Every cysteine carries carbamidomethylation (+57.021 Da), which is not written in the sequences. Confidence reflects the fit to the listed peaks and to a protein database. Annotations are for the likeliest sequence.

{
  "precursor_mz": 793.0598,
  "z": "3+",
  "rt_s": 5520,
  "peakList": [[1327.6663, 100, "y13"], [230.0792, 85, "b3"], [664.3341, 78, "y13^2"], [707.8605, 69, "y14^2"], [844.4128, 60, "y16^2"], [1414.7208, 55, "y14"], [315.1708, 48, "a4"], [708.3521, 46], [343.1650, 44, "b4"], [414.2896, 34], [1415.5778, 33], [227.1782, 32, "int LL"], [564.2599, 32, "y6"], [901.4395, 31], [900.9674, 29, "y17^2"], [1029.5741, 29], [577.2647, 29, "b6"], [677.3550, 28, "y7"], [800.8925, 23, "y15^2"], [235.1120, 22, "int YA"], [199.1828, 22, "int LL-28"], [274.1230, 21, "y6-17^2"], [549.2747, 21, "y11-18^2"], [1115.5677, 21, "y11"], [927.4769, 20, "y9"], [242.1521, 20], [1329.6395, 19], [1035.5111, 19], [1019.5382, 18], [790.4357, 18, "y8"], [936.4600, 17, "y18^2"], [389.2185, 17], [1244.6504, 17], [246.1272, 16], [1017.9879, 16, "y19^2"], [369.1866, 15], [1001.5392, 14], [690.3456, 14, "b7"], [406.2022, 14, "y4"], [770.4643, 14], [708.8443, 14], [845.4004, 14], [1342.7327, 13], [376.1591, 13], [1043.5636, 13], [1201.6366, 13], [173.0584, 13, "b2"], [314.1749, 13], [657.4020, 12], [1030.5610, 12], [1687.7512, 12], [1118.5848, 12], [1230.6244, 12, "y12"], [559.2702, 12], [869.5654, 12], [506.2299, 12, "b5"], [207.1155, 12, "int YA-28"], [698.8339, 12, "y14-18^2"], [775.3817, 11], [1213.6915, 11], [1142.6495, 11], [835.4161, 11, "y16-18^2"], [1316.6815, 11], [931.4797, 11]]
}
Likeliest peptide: DGGIYAISWSPDSTHLLSASGDK
Match confidence: very high
Other possibilities: none
Modifications: none; Chemical formula: C104H157N27O37; Calculated mass: 2376.1234 Da; Taxon: Homo sapiens; Observed mass: 2376.158 Da; Cleavage: one end was not made by the enzyme; Order not fixed by the main ion series: D1-G2, S13-T14, S18-A19, S20-K23

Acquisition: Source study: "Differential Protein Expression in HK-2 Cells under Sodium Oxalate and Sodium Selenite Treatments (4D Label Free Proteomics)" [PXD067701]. Sample organism: Homo sapiens. Recorded for this sample: strain: HK-2; material: cells; treatment: sodium oxalate. Proteins were digested with trypsin. MS instrument: Q Exactive | fragmentation: HCD.